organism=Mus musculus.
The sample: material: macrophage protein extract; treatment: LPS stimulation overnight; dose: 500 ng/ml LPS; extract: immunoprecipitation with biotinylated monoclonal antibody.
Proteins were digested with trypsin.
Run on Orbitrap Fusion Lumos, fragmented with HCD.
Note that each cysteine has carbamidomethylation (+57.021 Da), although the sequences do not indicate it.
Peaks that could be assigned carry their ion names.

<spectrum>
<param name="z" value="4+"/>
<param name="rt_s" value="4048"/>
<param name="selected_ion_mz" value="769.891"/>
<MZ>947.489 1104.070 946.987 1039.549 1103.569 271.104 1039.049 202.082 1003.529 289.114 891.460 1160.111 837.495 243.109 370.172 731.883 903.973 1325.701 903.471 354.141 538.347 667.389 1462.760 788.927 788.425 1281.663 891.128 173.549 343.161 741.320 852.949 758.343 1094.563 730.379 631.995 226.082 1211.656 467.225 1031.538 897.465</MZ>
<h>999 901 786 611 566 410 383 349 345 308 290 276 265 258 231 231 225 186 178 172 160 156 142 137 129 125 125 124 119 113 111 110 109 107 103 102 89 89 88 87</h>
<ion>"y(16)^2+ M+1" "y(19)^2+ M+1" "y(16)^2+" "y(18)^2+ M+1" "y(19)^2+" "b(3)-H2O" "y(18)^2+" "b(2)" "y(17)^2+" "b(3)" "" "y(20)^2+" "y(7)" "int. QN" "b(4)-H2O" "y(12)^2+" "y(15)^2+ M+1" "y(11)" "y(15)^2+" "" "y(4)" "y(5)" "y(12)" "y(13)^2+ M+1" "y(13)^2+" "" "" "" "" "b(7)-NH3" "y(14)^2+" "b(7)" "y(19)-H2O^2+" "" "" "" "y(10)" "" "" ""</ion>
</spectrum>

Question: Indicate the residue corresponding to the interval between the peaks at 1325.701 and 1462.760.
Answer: Delta = 137.059; match: histidine (H) (residue mass 137.059).

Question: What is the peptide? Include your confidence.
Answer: SNSVQNQIEAISTEIHNCTLGIEHLLR
Confidence in the match: near certain

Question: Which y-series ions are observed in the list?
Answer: y4, y5, y7, y10, y11, y12, y13, y14, y15, y16, y17, y18, y19 and y20.

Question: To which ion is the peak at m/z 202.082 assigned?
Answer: The signal at m/z 202.082 is annotated b(2): the first 2 residues (SN), charge 1+.